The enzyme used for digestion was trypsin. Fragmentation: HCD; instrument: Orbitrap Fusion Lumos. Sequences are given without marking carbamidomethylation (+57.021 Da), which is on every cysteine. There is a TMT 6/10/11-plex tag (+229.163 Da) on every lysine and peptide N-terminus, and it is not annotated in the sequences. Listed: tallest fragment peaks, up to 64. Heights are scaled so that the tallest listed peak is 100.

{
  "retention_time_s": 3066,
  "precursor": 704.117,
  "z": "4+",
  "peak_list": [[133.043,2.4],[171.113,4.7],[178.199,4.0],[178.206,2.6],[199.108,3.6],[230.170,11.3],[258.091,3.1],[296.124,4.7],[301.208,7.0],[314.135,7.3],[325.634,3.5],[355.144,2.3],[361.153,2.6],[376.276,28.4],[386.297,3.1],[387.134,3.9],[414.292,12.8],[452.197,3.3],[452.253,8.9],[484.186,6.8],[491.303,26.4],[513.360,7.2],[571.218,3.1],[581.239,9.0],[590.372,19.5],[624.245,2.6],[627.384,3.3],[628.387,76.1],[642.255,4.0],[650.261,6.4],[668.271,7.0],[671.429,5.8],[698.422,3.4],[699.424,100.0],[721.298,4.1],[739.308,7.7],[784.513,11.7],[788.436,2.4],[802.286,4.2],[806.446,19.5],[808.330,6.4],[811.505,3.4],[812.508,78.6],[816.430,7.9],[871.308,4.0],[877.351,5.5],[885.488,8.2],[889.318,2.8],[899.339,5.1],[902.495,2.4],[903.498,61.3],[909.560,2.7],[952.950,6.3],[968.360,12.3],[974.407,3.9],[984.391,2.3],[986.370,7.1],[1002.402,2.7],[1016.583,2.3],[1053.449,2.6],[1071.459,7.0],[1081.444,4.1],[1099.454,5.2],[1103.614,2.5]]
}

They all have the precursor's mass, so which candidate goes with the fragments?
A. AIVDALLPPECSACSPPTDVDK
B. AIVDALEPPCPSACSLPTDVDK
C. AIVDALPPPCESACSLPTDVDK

AIVDALPPPCESACSLPTDVDK, candidate C. Matching the b and y ions to the spectrum gives 12 for A, 14 for B and 16 for C.

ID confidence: almost certain, 99%
Assigned peaks: 133.043 = Imm-C(cam), 171.113 = int(PT-28), 199.108 = int(PT), 230.170 = tag ion, 258.091 = int(PC), 296.124 = int(PTD-18), 301.208 = b1, 314.135 = int(PTD), 355.144 = int(PPC), 361.153 = int(CSL), 376.276 = y1, 386.297 = a2, 387.134 = int(PCE), 414.292 = b2, 452.197 = int(PPPC), 452.253 = y6(2+), 484.186 = int(PPCE), 491.303 = y2, 513.360 = b3, 571.218 = int(PPCES), 581.239 = int(PPPCE), 590.372 = y3, 628.387 = b4, 642.255 = int(PPCESA), 668.271 = int(PPPCES), 671.429 = a5, 699.424 = b5, 784.513 = a6, 788.436 = y5-18, 806.446 = y5, 812.508 = b6, 885.488 = y6-18, 903.498 = y6, 909.560 = b7, 952.950 = y15(2+), 1016.583 = y7, 1103.614 = y8